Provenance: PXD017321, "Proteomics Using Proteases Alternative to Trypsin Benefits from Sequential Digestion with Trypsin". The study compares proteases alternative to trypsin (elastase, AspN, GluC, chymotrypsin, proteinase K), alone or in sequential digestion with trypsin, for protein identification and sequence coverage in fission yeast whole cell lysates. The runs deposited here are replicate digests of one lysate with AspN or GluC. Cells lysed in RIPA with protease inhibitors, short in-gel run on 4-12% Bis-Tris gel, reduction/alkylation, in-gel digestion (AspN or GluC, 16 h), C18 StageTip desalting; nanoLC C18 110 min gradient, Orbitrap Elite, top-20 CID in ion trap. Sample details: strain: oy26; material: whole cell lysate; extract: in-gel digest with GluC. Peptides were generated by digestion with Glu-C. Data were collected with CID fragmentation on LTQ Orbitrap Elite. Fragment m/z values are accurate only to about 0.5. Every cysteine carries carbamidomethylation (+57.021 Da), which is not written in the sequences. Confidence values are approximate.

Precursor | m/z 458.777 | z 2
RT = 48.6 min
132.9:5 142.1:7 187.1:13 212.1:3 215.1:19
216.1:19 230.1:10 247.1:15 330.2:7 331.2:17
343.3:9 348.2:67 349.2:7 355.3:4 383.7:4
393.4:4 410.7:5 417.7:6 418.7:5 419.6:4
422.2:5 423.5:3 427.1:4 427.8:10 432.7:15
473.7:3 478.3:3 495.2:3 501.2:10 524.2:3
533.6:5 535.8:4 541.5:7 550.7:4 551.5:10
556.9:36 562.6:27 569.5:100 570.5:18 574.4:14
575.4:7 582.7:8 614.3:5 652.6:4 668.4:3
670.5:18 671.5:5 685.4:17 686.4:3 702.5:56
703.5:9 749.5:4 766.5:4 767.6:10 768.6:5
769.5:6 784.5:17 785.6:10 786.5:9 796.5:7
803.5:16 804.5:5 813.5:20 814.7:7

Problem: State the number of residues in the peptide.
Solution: The peptide has 8 residues.

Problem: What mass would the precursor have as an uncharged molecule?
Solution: From (m/z − 1.00728) × 2 we get 915.539 Da.

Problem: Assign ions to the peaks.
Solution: 247.1 y(2) +NN, 348.2 y(3) +T, 574.4 y(5) +II, 702.5 y(6) +K, 803.5 y(7) +T, 215.1 b(2) +LT, 343.3 b(3) +K, 569.5 b(5) +II, 670.5 b(6) +T, 784.5 b(7) +N, 230.1 y(2)-NH3, 330.2 y(3)-H2O, 331.2 y(3)-NH3, 685.4 y(6)-NH3, 551.5 b(5)-H2O, 652.6 b(6)-H2O, 766.5 b(7)-H2O, 767.6 b(7)-NH3, 187.1 a(2), 541.5 a(5), 570.5 b(5) 13C, 575.4 y(5) 13C, 671.5 b(6) 13C, 686.4 y(6)-NH3 13C, 703.5 y(6) 13C, 768.6 b(7)-NH3 13C, 785.6 b(7) 13C, 804.5 y(7) 13C

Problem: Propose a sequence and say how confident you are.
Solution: LTKIITNN
How sure: 99%